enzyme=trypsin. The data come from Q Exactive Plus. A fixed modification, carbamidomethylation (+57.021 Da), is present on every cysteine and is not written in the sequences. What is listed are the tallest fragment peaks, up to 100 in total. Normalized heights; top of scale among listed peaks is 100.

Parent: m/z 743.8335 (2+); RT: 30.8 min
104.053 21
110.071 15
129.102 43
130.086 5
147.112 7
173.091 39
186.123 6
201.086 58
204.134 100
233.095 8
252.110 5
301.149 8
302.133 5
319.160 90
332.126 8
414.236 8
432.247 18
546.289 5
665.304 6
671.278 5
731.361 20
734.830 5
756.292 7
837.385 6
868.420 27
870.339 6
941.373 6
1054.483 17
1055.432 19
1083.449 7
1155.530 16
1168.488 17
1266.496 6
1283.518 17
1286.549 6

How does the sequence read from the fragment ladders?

The uncharged mass of the precursor at m/z 743.8335 (2+) is 1485.652 Da.

Here is the y series, read from the C-terminus and starting from water plus a proton (19.018):
y1 147.112: +128.094 = K
y2 204.134: +57.022 = G
y3 319.160: +115.026 = tentatively D
y4 432.247: +113.087 = L/I
y5 546.289: +114.042 = N
y7 731.361: +185.072 = possibly A + N, or G + Q
y8 868.420: +137.059 = H
y 1054.483: +186.063 = possibly W, or A + D, or E + G
y 1155.530: +101.047 = T
The whole peptide (MH+) lies 331.13 above the last y ion, matching an unread stretch

b ladder as read from the N-terminus, with a proton (1.007) as the base:
b2 201.086: +200.079 = possibly A + E
b3 332.126: +131.040 = M
b 756.292: +424.166 = an unread stretch
b 870.339: +114.047 = N
b 941.373: +71.034 = A
b 1055.432: +114.059 = N

Sequence with mass gaps: {200.079}MT{186.063}HNANL{115.026}GK. Read L as L or I.

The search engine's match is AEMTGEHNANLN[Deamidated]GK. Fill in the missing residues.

200.079 = AE (calculated 200.080)
186.063 = GE (calculated 186.064)
115.026 = N[Deamidated] (calculated 115.027)
The peptide's calculated mass is 1485.652 Da.

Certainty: 99%
Identified fragments: 104.05 [Imm-M]; 110.07 [Imm-H]; 129.10 [y1-18]; 130.09 [y1-17]; 147.11 [y1]; 173.09 [a2]; 186.12 [y2-18]; 201.09 [b2]; 204.13 [y2]; 233.10 [int(MT)]; 252.11 [int(HN)]; 301.15 [y3-18]; 302.13 [y3-17]; 319.16 [y3]; 332.13 [b3]; 432.25 [y4]; 546.29 [y5]; 731.36 [y7]; 734.83 [p-18^2]; 756.29 [b7]; 868.42 [y8]; 870.34 [b8]; 941.37 [b9]; 1054.48 [y10]; 1055.43 [b10]; 1155.53 [y11]; 1168.49 [b11]; 1266.50 [b12-17]; 1283.52 [b12]